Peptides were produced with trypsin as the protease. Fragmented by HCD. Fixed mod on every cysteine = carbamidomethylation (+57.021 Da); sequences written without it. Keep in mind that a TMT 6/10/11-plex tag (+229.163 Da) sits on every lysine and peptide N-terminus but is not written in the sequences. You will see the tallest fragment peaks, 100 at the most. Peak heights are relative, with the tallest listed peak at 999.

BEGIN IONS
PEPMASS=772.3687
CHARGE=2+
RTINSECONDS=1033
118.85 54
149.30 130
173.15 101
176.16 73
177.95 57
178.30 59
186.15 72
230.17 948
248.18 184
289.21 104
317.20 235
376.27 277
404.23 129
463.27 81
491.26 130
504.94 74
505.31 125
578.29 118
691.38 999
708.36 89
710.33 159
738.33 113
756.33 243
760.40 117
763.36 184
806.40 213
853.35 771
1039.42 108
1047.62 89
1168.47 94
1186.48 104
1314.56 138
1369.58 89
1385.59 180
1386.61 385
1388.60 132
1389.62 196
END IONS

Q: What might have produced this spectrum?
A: SSSSCN[+0.9840]GEEK - almost certain, 99%

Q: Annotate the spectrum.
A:
| m/z | ion |
|---|---|
| 230.17 | tag ion |
| 289.21 | a1 |
| 317.20 | b1 |
| 376.27 | y1 |
| 404.23 | b2 |
| 463.27 | a3 |
| 491.26 | b3 |
| 505.31 | y2 |
| 578.29 | b4 |
| 691.38 | y4 |
| 710.33 | a5 |
| 738.33 | b5 |
| 763.36 | prec-H2O²⁺ |
| 806.40 | y5 |
| 853.35 | b6 |
| 1039.42 | b8 |
| 1168.47 | b9 |

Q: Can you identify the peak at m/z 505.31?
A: The peak at m/z 505.31 belongs to y2, i.e. the last 2 residues (EK), charge 1+.

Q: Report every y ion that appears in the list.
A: y1, y2, y4 and y5.

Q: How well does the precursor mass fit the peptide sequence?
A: The mass error is -0.6 ppm, as the calculated m/z is 772.3692.